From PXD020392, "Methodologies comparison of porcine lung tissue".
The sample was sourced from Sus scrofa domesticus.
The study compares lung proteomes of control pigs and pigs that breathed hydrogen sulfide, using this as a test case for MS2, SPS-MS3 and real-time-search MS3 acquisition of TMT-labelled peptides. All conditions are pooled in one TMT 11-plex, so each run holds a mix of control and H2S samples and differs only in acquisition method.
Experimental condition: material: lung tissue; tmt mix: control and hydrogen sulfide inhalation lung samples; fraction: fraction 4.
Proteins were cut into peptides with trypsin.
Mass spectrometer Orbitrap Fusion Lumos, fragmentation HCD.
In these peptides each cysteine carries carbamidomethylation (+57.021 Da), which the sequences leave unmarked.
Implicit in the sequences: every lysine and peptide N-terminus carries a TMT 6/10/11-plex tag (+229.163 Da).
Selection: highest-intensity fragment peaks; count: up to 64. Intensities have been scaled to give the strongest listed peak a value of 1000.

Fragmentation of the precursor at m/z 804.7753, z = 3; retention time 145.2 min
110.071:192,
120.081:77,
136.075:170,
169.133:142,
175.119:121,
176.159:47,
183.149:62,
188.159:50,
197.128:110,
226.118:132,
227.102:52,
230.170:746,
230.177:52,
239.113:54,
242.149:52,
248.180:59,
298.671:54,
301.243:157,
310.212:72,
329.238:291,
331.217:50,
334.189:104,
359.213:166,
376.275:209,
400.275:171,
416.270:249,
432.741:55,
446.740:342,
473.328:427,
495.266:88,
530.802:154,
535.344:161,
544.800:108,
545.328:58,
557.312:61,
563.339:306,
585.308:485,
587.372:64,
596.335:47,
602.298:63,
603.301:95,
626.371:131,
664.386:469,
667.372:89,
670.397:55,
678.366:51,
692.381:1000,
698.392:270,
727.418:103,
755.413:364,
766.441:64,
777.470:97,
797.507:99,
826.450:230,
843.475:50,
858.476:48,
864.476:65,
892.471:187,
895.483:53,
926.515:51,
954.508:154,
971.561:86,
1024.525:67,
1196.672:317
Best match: EPELQQYVPQLQNNTILR (prob. 99%)
Modified residues: only the fixed ones | Calculated monoisotopic mass: 2411.3012 Da | Explained intensity: 29% | Protein match: Eukaryotic translation initiation factor 3 subunit A (EIF3A, A0A0B8S089) | Position in protein: 421-438 | Taxon: Sus scrofa | Neutral mass: 2411.304 Da
Fragment assignments:
136.075,imm. Y
175.119,y(1)
230.170,intact tag
331.217,a(1)
359.213,b(1)
557.312,a(3)
585.308,b(3)
670.397,a(4)
698.392,b(4)
826.450,b(5)
858.476,y(7)
926.515,a(6)
954.508,b(6)
971.561,y(8)
1196.672,y(10)
Likely interfering peptide: VAPEEHPVLLTEAPLNPK (3+, m/z 804.80): y(1) 376.275, b(2) 400.275, y(2) 473.328, y(3) 587.372, b(4) 626.371, b(5) 755.413, y(5) 797.507, b(6) 892.471